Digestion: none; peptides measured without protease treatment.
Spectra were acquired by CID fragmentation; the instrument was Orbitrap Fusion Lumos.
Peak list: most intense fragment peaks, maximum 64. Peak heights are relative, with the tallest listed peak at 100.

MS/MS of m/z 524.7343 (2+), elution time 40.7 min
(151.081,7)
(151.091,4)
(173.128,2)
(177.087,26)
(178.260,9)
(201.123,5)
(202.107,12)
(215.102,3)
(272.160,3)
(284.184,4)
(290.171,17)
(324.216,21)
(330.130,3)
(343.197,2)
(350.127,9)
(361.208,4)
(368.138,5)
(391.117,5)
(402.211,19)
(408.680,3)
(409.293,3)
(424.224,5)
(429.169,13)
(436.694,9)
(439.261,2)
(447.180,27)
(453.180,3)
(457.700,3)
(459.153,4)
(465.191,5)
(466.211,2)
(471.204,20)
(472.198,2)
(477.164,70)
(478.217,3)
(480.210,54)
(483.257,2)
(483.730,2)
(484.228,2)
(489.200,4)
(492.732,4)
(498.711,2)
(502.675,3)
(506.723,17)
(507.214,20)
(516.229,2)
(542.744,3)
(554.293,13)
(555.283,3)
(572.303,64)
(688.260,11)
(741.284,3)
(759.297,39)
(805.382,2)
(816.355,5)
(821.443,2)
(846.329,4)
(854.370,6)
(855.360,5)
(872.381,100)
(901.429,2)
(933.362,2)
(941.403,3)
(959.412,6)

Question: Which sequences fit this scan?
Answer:
- VDDM(ox)PNALSA (confident)

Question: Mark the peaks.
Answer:
173.128: int(LS-28)
177.087: y2
201.123: int(LS)
215.102: b2
272.160: y3-18
290.171: y3
330.130: b3
343.197: y4-18
361.208: y4
459.153: b4-18
477.164: b4
483.257: int(PNALS)
492.732: parent-64^2
554.293: y6-18
572.303: y6
688.260: b6
741.284: b7-18
759.297: b7
816.355: y8-18
854.370: b8-18
855.360: b8-17
872.381: b8
941.403: b9-18
959.412: b9